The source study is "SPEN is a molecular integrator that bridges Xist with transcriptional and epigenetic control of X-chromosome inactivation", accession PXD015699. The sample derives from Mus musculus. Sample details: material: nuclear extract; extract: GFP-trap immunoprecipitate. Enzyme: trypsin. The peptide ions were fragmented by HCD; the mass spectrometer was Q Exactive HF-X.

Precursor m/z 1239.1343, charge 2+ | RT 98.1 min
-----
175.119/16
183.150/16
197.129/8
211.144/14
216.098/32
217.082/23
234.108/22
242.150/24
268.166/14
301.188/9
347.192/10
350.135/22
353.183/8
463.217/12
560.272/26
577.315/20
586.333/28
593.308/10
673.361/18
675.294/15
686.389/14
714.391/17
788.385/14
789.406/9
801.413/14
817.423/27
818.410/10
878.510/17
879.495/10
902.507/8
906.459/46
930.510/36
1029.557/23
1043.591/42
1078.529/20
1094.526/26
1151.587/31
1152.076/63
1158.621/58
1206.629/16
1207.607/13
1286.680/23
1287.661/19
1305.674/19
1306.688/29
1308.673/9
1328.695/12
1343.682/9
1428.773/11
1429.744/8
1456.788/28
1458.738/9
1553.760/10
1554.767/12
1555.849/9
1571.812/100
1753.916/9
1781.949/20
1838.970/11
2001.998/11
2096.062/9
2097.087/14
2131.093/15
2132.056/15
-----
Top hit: LRESSLMLLDQGLDPLGYEIQS (confident)
Chemical formula: C108H177N27O37S; Monoisotopic mass: 2476.2519 Da; Precursor error: +0.8 ppm; Intensity explained: 51%; Cleavages seen: 12 of 21; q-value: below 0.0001; Protein: Nuclear pore complex protein Nup107 (Nup107, Q8BH74); Position in protein: 905-926; Protein's organism: Mus musculus; Neutral mass: 2476.254 Da; Stretches of unproven order: L1-L6, G12-L13, P15-L16, Y18-E19, Q21-S22
Annotation: 183.150 = internal PL-CO | 211.144 = internal PL | 216.098 = y2-H2O | 217.082 = y2-NH3 | 234.108 = y2 | 242.150 = internal IQ | 268.166 = internal PLG | 347.192 = y3 | 350.135 = internal GYE | 463.217 = internal LGYE | 560.272 = internal PLGYE | 673.361 = internal PLGYEI | 686.389 = b6 | 817.423 = b7 | 906.459 = y8 | 930.510 = b8 | 1043.591 = b9 | 1158.621 = b10 | 1286.680 = b11 | 1456.788 = b13 | 1571.812 = b14 | 1781.949 = b16 | 1838.970 = b17 | 2131.093 = b19